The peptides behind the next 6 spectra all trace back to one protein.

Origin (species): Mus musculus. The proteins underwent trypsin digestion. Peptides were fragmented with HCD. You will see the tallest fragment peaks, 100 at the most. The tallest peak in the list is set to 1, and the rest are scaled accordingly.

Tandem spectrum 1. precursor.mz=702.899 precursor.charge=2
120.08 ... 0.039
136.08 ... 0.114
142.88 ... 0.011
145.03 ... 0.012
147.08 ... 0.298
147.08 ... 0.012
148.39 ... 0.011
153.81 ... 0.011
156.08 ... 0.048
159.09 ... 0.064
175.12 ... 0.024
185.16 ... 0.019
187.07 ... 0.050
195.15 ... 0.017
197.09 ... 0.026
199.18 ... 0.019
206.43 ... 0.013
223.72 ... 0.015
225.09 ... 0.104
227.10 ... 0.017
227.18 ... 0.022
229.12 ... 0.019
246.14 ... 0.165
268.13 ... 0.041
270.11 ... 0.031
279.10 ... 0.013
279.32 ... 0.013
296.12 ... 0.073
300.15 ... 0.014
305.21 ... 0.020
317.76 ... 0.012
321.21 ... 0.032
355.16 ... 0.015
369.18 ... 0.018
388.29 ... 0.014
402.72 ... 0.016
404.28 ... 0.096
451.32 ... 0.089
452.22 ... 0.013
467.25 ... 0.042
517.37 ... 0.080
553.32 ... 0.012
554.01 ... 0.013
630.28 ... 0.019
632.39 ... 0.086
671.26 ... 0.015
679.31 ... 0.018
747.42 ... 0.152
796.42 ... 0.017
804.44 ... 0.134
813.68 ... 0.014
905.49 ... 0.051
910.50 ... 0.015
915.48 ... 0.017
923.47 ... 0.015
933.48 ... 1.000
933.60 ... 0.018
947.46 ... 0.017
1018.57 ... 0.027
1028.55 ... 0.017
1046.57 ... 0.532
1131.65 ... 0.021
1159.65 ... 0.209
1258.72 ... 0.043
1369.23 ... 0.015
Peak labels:
147.08  y1
187.07  internal-GE
199.18  internal-LL-CO
227.18  internal-LL
229.12  y2-NH3
246.14  y2
300.15  internal-GEL
305.21  whole tag
404.28  b1
517.37  b2
632.39  b3
747.42  b4
804.44  b5
905.49  a6
915.48  b6-H2O
933.48  b6
1018.57  a7
1028.55  b7-H2O
1046.57  b7
1131.65  a8
1159.65  b8
1258.72  b9
Possible peptides:
* (+304.21)-VLDDGELLVQ	high

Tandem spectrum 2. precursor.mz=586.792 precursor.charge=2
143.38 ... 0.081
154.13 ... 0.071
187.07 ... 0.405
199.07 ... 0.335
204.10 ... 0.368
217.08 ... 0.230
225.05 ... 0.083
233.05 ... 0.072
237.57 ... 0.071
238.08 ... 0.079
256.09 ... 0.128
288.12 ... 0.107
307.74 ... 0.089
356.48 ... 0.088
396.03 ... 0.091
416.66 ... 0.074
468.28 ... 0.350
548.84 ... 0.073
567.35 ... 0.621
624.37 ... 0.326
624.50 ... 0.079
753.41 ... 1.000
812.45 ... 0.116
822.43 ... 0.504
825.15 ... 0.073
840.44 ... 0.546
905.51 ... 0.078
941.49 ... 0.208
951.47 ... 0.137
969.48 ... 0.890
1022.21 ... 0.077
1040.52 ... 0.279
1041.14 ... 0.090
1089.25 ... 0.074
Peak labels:
187.07  y2-NH3
199.07  internal-ES-H2O
204.10  y2
217.08  internal-ES
288.12  internal-SEA
468.28  b1
567.35  b2
624.37  b3
753.41  b4
812.45  a5
822.43  b5-H2O
840.44  b5
941.49  a6
951.47  b6-H2O
969.48  b6
1040.52  b7
Possible peptides:
* (+304.21)-YVGESEAN	high

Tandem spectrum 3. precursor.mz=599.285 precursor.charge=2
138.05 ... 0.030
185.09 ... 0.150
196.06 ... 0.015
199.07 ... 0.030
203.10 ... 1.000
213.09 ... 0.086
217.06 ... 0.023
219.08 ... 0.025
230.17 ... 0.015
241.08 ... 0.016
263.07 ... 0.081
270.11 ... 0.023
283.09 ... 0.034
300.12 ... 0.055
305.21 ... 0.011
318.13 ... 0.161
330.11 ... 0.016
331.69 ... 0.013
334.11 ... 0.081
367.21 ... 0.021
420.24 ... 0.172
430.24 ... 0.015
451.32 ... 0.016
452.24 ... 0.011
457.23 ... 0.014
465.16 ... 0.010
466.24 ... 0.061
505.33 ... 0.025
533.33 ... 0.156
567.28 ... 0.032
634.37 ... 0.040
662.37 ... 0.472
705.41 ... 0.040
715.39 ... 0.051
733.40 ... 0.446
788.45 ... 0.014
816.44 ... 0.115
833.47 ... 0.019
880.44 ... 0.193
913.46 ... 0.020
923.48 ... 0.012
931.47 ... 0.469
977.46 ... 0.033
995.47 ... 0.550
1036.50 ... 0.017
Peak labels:
185.09  y2-H2O
203.10  y2
213.09  internal-DP
219.08  internal-AM(+15.99)
263.07  internal-M(+15.99)D
300.12  y3-H2O
305.21  whole tag
318.13  y3
334.11  internal-AM(+15.99)D
420.24  b1
465.16  y4
505.33  a2
533.33  b2
567.28  parent-CH4SO++
634.37  a3
662.37  b3
705.41  a4
715.39  b4-H2O
733.40  b4
816.44  b5-CH4SO
880.44  b5
931.47  b6-CH4SO
977.46  b6-H2O
995.47  b6
Possible peptides:
* (+304.21)-DIEAM(+15.99)DPS	high

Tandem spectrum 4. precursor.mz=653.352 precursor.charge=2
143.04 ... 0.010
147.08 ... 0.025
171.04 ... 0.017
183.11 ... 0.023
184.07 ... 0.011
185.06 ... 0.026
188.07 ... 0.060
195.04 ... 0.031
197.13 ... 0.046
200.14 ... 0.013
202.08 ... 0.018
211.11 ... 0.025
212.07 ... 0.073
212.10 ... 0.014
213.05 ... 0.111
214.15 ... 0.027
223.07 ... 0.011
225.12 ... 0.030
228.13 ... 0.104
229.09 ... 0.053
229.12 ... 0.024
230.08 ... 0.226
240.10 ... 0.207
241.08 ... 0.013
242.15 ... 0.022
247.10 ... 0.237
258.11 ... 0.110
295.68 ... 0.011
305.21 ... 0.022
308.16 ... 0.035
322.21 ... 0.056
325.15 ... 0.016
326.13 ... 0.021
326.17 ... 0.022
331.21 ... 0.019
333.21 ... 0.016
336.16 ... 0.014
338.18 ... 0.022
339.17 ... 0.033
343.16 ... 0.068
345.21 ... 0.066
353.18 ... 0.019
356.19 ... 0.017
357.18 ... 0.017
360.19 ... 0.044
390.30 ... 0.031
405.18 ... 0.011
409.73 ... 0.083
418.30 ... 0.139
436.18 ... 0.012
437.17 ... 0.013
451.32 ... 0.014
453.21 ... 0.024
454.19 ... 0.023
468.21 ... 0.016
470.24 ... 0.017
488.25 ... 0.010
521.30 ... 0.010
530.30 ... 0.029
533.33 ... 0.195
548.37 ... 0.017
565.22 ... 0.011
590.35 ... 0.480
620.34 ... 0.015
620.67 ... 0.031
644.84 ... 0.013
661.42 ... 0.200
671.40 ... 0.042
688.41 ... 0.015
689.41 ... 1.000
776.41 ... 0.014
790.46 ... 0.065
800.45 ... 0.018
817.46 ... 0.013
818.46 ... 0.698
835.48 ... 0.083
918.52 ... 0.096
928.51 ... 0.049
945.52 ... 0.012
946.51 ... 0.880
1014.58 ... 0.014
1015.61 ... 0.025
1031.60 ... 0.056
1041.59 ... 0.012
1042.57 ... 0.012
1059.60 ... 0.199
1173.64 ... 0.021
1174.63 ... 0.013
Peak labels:
200.14  internal-LN-CO
211.11  internal-VE-H2O
214.15  internal-QL-CO
228.13  internal-LN
229.09  y2-H2O
229.12  internal-VE
230.08  y2-NH3
240.10  internal-EQ-H2O
242.15  internal-QL
247.10  y2
258.11  internal-EQ
305.21  whole tag
339.17  internal-VEQ-H2O
343.16  y3-NH3
356.19  internal-QLN
357.18  internal-VEQ
360.19  y3
390.30  a1
418.30  b1
470.24  y4-H2O
488.25  y4
533.33  b2
590.35  b3
644.84  parent-NH3++
661.42  a4
671.40  b4-H2O
689.41  b4
790.46  a5
800.45  b5-H2O
818.46  b5
918.52  a6
928.51  b6-H2O
946.51  b6
1031.60  a7
1041.59  b7-H2O
1042.57  b7-NH3
1059.60  b7
1173.64  b8
Possible peptides:
* (+304.21)-IDGVEQLNN	high

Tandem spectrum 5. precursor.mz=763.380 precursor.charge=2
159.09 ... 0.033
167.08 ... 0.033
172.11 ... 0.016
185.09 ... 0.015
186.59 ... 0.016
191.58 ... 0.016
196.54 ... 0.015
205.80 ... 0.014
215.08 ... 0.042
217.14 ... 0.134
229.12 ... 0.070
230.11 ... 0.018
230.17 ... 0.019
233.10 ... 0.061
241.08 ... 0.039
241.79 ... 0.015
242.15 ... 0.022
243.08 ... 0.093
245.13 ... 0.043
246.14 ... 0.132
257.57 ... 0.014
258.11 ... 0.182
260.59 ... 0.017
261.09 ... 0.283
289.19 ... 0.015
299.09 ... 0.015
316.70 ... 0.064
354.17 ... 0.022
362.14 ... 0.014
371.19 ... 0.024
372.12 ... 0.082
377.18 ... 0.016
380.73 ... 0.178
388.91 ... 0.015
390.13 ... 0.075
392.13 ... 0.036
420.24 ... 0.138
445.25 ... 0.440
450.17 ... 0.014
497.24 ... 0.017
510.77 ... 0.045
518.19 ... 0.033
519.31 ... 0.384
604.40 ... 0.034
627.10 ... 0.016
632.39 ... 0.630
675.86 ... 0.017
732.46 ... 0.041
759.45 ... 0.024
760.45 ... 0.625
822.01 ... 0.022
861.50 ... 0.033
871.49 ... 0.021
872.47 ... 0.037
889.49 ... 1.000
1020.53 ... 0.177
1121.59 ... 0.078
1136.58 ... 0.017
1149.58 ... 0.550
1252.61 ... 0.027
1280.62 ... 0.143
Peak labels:
217.14  internal-ML-CO
229.12  y2-NH3
230.11  internal-QE-CO
233.10  internal-EM-CO
242.15  internal-LQ
243.08  internal-EM-H2O
245.13  internal-ML
246.14  y2
258.11  internal-QE
261.09  internal-EM
371.19  internal-LQE
372.12  internal-EME-H2O
377.18  y3
390.13  internal-EME
392.13  internal-MEM
420.24  b1
518.19  internal-QEME
519.31  b2
604.40  a3
632.39  b3
732.46  a4
760.45  b4
861.50  a5
871.49  b5-H2O
872.47  b5-NH3
889.49  b5
1020.53  b6
1121.59  a7
1149.58  b7
1280.62  b8
Possible peptides:
* (+304.21)-DVLQEMEMLN	high

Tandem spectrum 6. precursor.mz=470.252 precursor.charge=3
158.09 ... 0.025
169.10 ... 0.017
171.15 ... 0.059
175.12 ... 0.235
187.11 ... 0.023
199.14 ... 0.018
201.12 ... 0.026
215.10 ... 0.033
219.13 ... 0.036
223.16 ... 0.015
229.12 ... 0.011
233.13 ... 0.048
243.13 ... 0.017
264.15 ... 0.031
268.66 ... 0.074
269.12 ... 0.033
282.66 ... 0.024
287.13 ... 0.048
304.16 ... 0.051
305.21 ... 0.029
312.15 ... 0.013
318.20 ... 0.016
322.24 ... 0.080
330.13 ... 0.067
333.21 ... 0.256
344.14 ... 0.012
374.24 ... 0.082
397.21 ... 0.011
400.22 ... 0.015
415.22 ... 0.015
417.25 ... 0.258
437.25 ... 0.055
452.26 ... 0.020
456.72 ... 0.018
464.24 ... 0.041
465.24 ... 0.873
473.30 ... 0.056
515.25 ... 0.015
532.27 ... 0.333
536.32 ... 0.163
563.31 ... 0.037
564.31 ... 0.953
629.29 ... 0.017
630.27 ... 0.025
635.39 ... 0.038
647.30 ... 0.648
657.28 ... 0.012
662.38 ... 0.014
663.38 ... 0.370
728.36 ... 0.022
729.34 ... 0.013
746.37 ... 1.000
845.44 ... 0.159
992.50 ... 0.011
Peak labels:
158.09  y1-NH3
171.15  internal-VV-CO
175.12  y1
187.11  internal-VD-CO
199.14  internal-VV
201.12  internal-DI-CO
215.10  internal-VD
229.12  internal-DI
243.13  internal-IE
287.13  y2-NH3
304.16  y2
305.21  whole tag
330.13  internal-VDD
344.14  internal-DDI
400.22  y3-NH3
417.25  y3
437.25  a1
465.24  b1
515.25  y4-NH3
532.27  y4
536.32  a2
564.31  b2
629.29  y5-H2O
630.27  y5-NH3
635.39  a3
647.30  y5
663.38  b3
728.36  y6-H2O
729.34  y6-NH3
746.37  y6
845.44  y7
992.50  b6
Possible peptides:
* (+304.21)-C(+57.02)VVVDDIER	high

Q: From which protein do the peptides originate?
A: Vesicle-fusing ATPase (Nsf, P46460).

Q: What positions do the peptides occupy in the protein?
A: DIEAMDPS (151-158), YVGESEAN (294-301), IDGVEQLNN (358-366), VLDDGELLVQ (517-526), CVVVDDIER (599-607), DVLQEMEMLN (650-659).

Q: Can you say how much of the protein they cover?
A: Out of 744 residues, 54; that is 7%.